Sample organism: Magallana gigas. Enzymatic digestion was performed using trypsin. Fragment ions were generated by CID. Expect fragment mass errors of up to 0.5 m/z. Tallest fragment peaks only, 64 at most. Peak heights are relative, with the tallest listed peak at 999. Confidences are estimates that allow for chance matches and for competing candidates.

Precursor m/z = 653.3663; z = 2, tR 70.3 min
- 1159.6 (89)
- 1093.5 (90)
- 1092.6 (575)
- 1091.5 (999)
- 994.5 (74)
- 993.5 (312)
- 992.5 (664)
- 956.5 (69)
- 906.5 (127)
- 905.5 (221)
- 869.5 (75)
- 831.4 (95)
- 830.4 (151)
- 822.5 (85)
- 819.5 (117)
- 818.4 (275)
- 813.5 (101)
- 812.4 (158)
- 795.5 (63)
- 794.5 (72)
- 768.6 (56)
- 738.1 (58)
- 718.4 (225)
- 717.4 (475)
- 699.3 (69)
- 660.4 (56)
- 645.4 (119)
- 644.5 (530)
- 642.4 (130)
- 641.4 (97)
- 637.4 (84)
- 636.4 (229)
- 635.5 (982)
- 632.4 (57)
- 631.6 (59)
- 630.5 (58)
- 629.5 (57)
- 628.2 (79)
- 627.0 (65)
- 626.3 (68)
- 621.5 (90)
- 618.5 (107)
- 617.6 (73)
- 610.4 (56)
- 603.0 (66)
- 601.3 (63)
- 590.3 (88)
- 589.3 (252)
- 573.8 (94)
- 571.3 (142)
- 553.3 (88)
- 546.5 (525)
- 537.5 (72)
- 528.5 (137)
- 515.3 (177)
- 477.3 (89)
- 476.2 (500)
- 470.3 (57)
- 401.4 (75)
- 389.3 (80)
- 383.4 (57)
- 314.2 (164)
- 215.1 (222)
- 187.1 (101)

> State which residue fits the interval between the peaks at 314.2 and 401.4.
The gap comes to 87.2. The residue that fits is serine (S), residue mass 87.0.

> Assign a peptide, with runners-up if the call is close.
1. TIVSSTGALSLEK | very strong

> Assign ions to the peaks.
1091.5	y11
992.5	y10
1092.6	y11 M+1
644.5	prec-18^2
546.5	y11^2
476.2	y4
717.4	y7
993.5	y10 M+1
818.4	y8
589.3	y5 or b6
718.4	y7 M+1
215.1	b2
905.5	y9
314.2	b3
812.4	b9-18
830.4	b9
571.3	b6-18
642.4	y6-18
906.5	y9 M+1
819.5	y8 M+1
187.1	a2
813.5	b9-18 M+1
831.4	b9 M+1
1159.6	b12
477.3	y4 M+1
389.3	y3
628.2	b7-18
401.4	b4
603.0	y12^2
470.3	b5-18
660.4	y6

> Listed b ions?
b2, b3, b4, b9 and b12.

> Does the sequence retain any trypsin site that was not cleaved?
There are none.